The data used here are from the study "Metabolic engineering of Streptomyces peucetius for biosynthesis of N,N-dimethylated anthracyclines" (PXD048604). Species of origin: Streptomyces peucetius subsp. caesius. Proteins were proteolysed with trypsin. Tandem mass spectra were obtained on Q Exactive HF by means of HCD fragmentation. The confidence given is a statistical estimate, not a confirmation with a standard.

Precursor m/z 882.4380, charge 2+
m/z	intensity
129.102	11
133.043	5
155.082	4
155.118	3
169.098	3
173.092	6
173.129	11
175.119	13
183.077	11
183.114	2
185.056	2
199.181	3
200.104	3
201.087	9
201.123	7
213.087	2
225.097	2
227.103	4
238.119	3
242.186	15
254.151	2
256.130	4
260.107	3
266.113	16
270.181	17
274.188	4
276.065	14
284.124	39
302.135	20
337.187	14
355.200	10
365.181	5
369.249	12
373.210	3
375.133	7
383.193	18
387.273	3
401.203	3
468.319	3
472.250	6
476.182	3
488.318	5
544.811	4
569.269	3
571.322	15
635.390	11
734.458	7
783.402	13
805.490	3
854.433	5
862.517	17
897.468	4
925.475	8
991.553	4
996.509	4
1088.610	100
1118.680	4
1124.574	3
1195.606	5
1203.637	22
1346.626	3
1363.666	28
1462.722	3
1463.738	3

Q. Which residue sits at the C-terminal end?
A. Arginine, written R.

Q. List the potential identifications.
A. EATVC(cam)DPEGAVFTIVR
Chance of being right: 99%

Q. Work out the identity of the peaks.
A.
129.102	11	n/a
133.043	5	immonium C(cam)
155.082	4	n/a
155.118	3	n/a
169.098	3	n/a
173.092	6	a2
173.129	11	int. TV-CO
175.119	13	y1
183.077	11	b2-H2O
183.114	2	int. TV-H2O
185.056	2	n/a
199.181	3	n/a
200.104	3	n/a
201.087	9	b2
201.123	7	int. TV
213.087	2	int. DP
225.097	2	n/a
227.103	4	int. PE
238.119	3	n/a
242.186	15	n/a
254.151	2	n/a
256.130	4	n/a
260.107	3	int. VC(cam)
266.113	16	n/a
270.181	17	n/a
274.188	4	y2
276.065	14	int. C(cam)D
284.124	39	b3-H2O
302.135	20	b3
337.187	14	n/a
355.200	10	n/a
365.181	5	n/a
369.249	12	n/a
373.210	3	a4
375.133	7	int. VC(cam)D
383.193	18	b4-H2O
387.273	3	y3
401.203	3	b4
468.319	3	n/a
472.250	6	n/a
476.182	3	int. TVC(cam)D
488.318	5	y4
544.811	4	y10^2
569.269	3	n/a
571.322	15	n/a
635.390	11	y5
734.458	7	y6
783.402	13	n/a
805.490	3	y7
854.433	5	n/a
862.517	17	y8
897.468	4	n/a
925.475	8	n/a
991.553	4	y9
996.509	4	n/a
1088.610	100	y10
1118.680	4	n/a
1124.574	3	n/a
1195.606	5	n/a
1203.637	22	y11
1346.626	3	y12-NH3
1363.666	28	y12
1462.722	3	y13
1463.738	3	y13 M+1

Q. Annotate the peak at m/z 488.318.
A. What appears at m/z 488.318 is y4, namely the last 4 residues (TIVR), charge 1+.

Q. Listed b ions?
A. b2, b3 and b4.

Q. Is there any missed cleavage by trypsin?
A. The peptide contains none.

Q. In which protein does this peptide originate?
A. VOC family protein (OGH68_27940, A0ABY6IG75), residues 238 to 253.